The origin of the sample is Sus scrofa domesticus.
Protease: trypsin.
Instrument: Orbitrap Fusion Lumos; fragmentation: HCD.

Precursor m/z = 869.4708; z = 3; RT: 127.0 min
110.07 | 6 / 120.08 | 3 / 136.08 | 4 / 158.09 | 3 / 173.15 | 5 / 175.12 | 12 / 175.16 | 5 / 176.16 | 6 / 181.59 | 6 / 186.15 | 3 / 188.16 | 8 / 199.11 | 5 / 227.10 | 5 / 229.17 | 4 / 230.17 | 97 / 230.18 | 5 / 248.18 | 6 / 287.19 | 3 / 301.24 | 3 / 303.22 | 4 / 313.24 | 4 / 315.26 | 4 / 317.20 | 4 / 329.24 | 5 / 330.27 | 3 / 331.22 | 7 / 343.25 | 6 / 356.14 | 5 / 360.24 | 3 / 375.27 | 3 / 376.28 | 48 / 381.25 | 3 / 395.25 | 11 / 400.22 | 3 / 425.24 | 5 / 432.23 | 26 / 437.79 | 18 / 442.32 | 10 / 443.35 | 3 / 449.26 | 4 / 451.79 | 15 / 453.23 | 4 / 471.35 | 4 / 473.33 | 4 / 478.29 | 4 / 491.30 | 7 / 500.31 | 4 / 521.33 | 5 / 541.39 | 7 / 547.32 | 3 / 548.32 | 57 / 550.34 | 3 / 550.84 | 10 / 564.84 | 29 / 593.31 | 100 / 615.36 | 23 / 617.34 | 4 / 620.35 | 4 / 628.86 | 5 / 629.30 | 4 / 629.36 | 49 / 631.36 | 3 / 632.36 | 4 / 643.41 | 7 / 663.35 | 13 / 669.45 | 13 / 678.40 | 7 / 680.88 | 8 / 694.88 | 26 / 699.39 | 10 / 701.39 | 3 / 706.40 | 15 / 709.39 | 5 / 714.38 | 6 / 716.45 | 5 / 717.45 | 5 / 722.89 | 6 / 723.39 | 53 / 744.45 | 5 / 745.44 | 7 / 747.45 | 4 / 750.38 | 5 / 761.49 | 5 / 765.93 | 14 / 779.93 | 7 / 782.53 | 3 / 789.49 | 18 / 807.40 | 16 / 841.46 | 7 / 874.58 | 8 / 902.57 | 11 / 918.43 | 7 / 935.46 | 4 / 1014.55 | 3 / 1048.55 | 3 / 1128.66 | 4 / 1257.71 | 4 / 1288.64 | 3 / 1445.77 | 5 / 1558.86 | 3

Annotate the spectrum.
y1 376.28
y2 491.30
y3 548.32
y4 663.35
y5 750.38
y6 807.40
y7 935.46
y8 1048.55
b1 317.20
b2 432.23
b3 789.49
b3++ 395.25
b4 902.57
b4++ 451.79
b5++ 500.31
b6 1128.66
b6++ 564.84
b7 1257.71
b7++ 629.36
b8++ 694.88
b9 1445.77
b9++ 723.39
b10 1558.86
b10++ 779.93
y7-NH3 918.43
b7-H2O++ 620.35
b9-H2O++ 714.38
a3 761.49
a4 874.58
internal PE-CO 199.11
internal PE 227.10
internal PEE 356.14
internal K(+229.16)L-CO 443.35
internal K(+229.16)L 471.35
tag ion 230.17

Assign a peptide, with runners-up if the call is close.
(+229.16)-SDK(+229.16)LPEEMGLLQGSN(+0.98)GDK(+229.16), 99%

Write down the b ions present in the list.
b1, b2, b3, b4, b5, b6, b7, b8, b9 and b10.